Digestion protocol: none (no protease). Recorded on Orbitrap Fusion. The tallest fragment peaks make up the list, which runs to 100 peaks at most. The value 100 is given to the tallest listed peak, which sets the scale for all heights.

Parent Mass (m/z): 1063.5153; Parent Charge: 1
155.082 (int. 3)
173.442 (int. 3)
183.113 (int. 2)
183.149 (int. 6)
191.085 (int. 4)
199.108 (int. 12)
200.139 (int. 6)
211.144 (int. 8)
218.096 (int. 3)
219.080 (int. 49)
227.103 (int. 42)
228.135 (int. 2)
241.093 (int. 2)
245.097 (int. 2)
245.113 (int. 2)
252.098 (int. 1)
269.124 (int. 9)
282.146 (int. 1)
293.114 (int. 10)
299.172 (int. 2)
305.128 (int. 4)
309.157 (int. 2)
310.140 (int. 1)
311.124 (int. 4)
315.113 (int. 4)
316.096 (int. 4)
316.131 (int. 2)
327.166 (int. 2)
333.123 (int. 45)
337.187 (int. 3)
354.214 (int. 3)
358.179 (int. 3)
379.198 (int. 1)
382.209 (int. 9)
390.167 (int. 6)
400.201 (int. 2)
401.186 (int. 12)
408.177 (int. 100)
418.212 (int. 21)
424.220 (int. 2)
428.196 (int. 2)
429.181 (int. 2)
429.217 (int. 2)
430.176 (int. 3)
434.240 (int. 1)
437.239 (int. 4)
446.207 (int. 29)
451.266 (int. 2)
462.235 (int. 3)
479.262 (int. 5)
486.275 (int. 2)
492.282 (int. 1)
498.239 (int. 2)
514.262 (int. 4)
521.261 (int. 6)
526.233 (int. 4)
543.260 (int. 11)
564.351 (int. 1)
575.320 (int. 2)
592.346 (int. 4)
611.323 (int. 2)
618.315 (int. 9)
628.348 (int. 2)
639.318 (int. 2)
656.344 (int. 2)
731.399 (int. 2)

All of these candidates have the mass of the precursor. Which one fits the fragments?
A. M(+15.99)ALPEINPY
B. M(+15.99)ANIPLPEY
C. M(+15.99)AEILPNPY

Answer: B

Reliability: 0.99
Assignments:
ion	m/z
b2-CH4SO	155.082
internal IP-CO	183.149
a2	191.085
internal PE-CO	199.108
internal NI-CO	200.139
internal IP	211.144
b2	219.080
internal PE	227.103
internal NI	228.135
b3-CH4SO	269.124
y2-H2O	293.114
internal ANI	299.172
a3	305.128
y2	311.124
b3	333.123
b4-CH4SO	382.209
y3-H2O	390.167
y3	408.177
a4	418.212
b4-H2O	428.196
b4-NH3	429.181
internal PLPE	437.239
b4	446.207
b5-CH4SO	479.262
y4	521.261
b5-NH3	526.233
b5	543.260
b6-CH4SO	592.346
y5	618.315
a6	628.348
b6-NH3	639.318
b6	656.344
y6	731.399